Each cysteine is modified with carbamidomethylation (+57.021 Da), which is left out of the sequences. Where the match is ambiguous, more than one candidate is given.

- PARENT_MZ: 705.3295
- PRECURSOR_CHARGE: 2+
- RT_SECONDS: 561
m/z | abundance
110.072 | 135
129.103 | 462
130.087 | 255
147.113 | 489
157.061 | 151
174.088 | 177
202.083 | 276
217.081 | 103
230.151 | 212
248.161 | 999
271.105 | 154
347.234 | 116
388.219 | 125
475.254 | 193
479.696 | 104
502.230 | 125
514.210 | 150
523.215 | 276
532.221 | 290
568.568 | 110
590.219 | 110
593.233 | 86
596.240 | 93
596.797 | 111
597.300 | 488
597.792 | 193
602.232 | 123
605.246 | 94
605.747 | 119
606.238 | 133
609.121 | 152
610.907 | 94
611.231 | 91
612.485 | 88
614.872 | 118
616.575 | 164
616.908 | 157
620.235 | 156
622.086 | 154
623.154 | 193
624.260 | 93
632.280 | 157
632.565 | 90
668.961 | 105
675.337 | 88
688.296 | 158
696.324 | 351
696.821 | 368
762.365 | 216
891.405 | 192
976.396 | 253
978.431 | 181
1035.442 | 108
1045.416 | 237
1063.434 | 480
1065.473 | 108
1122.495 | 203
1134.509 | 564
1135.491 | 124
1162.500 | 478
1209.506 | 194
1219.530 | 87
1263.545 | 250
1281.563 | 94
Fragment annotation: 147.113 y1 +K, 248.161 y2 +T, 347.234 y3 +V, 597.300 y11²⁺, 217.081 b2 +SE, 502.230 b4 +ER, 688.296 b6 +GE, 976.396 b9 +SSN, 1063.434 b10 +S, 532.221 b10²⁺, 1162.500 b11 +V, 1263.545 b12 +T, 632.280 b12²⁺, 129.103 y1-H2O, 130.087 y1-NH3, 230.151 y2-H2O, 891.405 y9-NH3, 479.696 b9-H2O²⁺, 1045.416 b10-H2O, 523.215 b10-H2O²⁺, 1035.442 a10, 1134.509 a11, 696.324 precursor-H2O²⁺, 696.821 precursor-NH3²⁺, 174.088 SN-CO internal, 202.083 SN internal
Interpretation: SEERGESSNSVTK
Confidence in the match: secure
Calculated monoisotopic mass: 1408.6430 Da | Explained intensity: 61% | Backbone bonds with an ion: 7 of 12 | Protein match: AAA+ ATPase domain-containing protein (FUG_LOCUS122170, A0A4U9FGH5) | Location: 6-18 | Taxon: Gibberella zeae | Residues the ladder does not order: S1-E2, E3-R4, G5-E6, S7-N9

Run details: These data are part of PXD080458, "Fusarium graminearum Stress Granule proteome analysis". Organism: Fusarium graminearum. Digest: trypsin. Run on Q Exactive.